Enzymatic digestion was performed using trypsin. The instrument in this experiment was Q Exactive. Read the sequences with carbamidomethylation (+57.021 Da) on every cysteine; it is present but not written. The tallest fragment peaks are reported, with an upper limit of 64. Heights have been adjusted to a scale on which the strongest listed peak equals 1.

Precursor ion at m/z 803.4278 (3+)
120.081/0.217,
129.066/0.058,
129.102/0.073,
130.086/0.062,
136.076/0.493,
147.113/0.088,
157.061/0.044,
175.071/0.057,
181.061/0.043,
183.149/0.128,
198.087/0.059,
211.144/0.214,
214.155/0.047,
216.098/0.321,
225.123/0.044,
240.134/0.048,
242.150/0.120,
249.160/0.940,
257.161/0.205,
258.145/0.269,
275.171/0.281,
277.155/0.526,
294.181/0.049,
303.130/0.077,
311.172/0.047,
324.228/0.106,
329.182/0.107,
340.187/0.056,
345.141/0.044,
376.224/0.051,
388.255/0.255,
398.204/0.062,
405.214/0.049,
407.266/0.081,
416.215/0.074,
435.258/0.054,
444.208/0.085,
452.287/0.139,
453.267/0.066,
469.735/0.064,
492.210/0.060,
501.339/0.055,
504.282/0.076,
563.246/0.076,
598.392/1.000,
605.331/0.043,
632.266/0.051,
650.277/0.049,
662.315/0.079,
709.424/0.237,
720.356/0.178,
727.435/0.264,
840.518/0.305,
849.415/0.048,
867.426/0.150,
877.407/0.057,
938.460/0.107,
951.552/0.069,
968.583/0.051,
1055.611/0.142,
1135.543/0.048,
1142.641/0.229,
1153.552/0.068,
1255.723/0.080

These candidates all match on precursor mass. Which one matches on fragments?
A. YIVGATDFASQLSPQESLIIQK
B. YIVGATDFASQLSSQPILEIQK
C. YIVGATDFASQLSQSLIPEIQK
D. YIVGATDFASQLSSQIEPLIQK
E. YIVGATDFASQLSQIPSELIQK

Result: D, YIVGATDFASQLSSQIEPLIQK. b and y ions with a match: 15 for A, 16 for B, 16 for C, 19 for D and 15 for E.

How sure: 99%
Matched peaks:
  147.113 y_1 +K
  275.171 y_2 +Q
  388.255 y_3 +I
  501.339 y_4 +L
  598.392 y_5 +P
  727.435 y_6 +E
  840.518 y_7 +I
  968.583 y_8 +Q
  1055.611 y_9 +S
  1142.641 y_10 +S
  1255.723 y_11 +L
  277.155 b_2 +YI
  376.224 b_3 +V
  504.282 b_5 +GA
  605.331 b_6 +T
  720.356 b_7 +D
  867.426 b_8 +F
  938.460 b_9 +A
  1153.552 b_11 +SQ
  129.102 y_1-H2O
  130.086 y_1-NH3
  257.161 y_2-H2O
  258.145 y_2-NH3
  709.424 y_6-H2O
  951.552 y_8-NH3
  849.415 b_8-H2O
  1135.543 b_11-H2O
  249.160 a_2
  129.066 int(GA)
  157.061 int(SS-H2O)
  175.071 int(SS)
  183.149 int(PL-CO)
  198.087 int(SQ-H2O)
  211.144 int(PL)
  214.155 int(QL-CO)
  216.098 int(SQ)
  242.150 int(QL)
  303.130 int(SSQ)
  311.172 int(SQL-H2O)
  324.228 int(PLI)
  329.182 int(SQL)
  340.187 int(IEP)
  345.141 int(GATD)
  416.215 int(SQLS)
  452.287 int(PLIQ)
  120.081 immonium F
  136.076 immonium Y